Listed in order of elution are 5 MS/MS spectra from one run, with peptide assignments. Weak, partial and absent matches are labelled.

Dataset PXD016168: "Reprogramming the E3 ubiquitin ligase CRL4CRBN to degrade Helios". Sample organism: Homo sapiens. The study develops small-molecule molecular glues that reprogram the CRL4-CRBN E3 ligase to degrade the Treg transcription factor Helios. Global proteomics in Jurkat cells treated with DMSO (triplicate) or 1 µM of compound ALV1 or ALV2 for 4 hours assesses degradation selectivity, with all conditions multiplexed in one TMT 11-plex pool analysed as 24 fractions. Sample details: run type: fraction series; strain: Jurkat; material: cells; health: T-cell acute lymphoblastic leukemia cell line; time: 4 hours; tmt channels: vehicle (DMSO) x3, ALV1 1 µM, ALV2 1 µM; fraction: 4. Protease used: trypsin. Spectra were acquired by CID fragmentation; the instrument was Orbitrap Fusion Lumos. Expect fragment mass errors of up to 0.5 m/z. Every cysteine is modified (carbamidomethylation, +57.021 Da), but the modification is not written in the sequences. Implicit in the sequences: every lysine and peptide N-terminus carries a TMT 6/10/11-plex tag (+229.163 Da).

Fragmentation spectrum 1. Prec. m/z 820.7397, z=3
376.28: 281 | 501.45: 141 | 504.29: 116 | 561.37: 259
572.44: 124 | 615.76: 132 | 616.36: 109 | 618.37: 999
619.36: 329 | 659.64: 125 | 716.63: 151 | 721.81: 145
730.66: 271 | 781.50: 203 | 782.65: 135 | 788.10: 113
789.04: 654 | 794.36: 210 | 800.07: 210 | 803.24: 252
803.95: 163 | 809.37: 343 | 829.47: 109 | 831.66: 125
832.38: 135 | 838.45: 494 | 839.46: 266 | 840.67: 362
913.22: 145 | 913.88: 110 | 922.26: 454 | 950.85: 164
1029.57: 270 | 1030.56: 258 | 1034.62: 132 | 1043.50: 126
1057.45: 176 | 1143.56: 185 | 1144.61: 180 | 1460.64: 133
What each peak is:
- 376.28: y1
- 501.45: y7++
- 504.29: y2
- 561.37: y3
- 572.44: b10++ or b4
- 615.76: b11++ or y9++
- 618.37: y4
- 619.36: y4 13C
- 659.64: y10++
- 716.63: y11++
- 730.66: b13++
- 781.50: y5
- 829.47: b7
- 831.66: b15-H2O++
- 838.45: y6
- 839.46: y6 13C
- 840.67: b15++
- 922.26: b16++
- 950.85: b17++
- 1029.57: b9
- 1143.56: b10
Hits: {"IGGDAGT(+27.99)SLNSNDYGYGGQK": 0.70, "IGGDAGTS(+27.99)LNSNDYGYGGQK": 0.15}

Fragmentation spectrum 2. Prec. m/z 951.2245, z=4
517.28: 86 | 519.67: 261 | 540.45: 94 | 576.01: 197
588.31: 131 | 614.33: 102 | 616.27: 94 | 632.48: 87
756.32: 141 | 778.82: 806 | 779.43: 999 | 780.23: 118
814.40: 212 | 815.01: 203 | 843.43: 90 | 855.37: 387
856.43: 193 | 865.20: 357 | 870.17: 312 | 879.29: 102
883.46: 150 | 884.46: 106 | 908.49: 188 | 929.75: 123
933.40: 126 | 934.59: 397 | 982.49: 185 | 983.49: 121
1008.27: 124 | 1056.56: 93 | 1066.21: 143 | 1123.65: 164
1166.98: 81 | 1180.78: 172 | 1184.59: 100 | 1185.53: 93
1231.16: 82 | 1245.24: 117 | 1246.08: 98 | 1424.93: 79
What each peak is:
- 517.28: b3
- 540.45: y7++
- 576.01: y8++
- 588.31: b4
- 614.33: y3
- 632.48: y9++
- 756.32: b6
- 778.82: y12++
- 814.40: y13++
- 855.37: b7
- 856.43: b7 13C
- 934.59: y15-H2O++
- 982.49: y6
- 983.49: y6 13C
- 1008.27: y16++
- 1056.56: y17-H2O++
- 1180.78: y19++
- 1184.59: b10
- 1185.53: b10 13C
- 1245.24: y20++
- 1424.93: y23++
Hits: {"GTEAPAVVTEEEDDDEET(+27.99)APPVIAPRPDHTK": 0.50, "GTEAPAVVT(+27.99)EEEDDDEETAPPVIAPRPDHTK": 0.20}

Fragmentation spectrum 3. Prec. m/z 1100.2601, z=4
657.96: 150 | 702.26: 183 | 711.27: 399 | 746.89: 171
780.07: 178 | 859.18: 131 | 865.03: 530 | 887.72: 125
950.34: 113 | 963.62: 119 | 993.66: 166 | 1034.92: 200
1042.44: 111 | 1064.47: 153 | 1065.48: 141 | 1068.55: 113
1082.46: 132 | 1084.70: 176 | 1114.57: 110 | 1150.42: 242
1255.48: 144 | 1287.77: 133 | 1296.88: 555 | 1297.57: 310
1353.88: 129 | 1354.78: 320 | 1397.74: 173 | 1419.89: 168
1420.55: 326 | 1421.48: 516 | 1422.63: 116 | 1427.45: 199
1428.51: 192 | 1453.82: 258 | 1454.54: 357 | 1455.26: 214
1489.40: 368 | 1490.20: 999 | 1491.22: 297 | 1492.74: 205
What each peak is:
- 865.03: y24+++
- 887.72: y16++
- 950.34: y9
- 1034.92: y19++
- 1042.44: b7
- 1150.42: b29+++
- 1296.88: y24++
- 1297.57: b10-NH3
- 1353.88: b23-H2O++ or y25++
- 1397.74: b11-H2O
- 1420.55: b24++
- 1427.45: y26++
Hits: {"NVLGWQDANSTEFDPTTSHPVVVDMPEHN(+0.98)PGQM(+15.99)GGTMR": 0.45}

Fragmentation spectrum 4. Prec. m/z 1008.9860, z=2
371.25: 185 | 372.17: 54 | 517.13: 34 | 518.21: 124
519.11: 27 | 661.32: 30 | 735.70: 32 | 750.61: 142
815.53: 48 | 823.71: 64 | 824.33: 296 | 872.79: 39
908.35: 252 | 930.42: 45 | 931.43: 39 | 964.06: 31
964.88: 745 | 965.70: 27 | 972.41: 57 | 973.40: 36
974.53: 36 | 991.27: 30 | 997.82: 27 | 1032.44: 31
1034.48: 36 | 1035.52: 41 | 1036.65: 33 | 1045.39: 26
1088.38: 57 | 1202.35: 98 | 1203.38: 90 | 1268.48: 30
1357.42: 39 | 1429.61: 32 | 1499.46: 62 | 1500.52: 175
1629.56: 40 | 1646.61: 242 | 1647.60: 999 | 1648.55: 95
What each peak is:
- 371.25: y4
- 372.17: y4 13C
- 518.21: y5
- 519.11: y5 13C
- 661.32: b5
- 815.53: y8
- 930.42: y9
- 972.41: b8
- 973.40: b8 13C
- 1045.39: y10
- 1202.35: b10
- 1203.38: b10 13C
- 1499.46: b13
- 1646.61: b14
Hits: {"SSAS(+27.99)APDVDDPEAFPALA": 0.15, "S(+27.99)SASAPDVDDPEAFPALA": 0.15, "SS(+27.99)ASAPDVDDPEAFPALA": 0.15}

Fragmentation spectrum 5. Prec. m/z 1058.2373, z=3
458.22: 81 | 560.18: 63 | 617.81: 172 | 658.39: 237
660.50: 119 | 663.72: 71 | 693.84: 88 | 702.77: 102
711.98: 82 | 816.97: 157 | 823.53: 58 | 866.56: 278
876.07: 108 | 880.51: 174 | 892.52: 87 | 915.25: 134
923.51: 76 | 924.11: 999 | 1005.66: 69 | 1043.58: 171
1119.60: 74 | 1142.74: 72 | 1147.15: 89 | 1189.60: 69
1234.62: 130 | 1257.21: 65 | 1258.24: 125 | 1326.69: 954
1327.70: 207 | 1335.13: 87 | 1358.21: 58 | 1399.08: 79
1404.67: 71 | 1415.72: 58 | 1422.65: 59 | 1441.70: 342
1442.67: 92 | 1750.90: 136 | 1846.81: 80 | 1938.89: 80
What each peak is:
- 458.22: b2
- 560.18: b8++
- 617.81: b9++
- 658.39: b4
- 660.50: y4
- 663.72: y10++
- 711.98: b11++
- 816.97: b13++
- 823.53: y5
- 866.56: b14++
- 876.07: y14++
- 880.51: y6
- 892.52: b6
- 915.25: b15-H2O++
- 924.11: b15++
- 1005.66: b7
- 1043.58: y7
- 1119.60: b8
- 1142.74: y8
- 1147.15: b19++
- 1234.62: b9
- 1257.21: b21++
- 1258.24: y21++
- 1326.69: y10
- 1327.70: y10 13C
- 1335.13: b23++
- 1358.21: y23++
- 1399.08: b24++
- 1404.67: b11-H2O
- 1415.72: y24++
- 1422.65: b11
- 1441.70: y11
- 1442.67: y11 13C
- 1750.90: y14
- 1846.81: b15
- 1938.89: y16
Hits: {"IDSIPHLNN(+0.98)STPLVDPSVYGYGVQK": 0.95}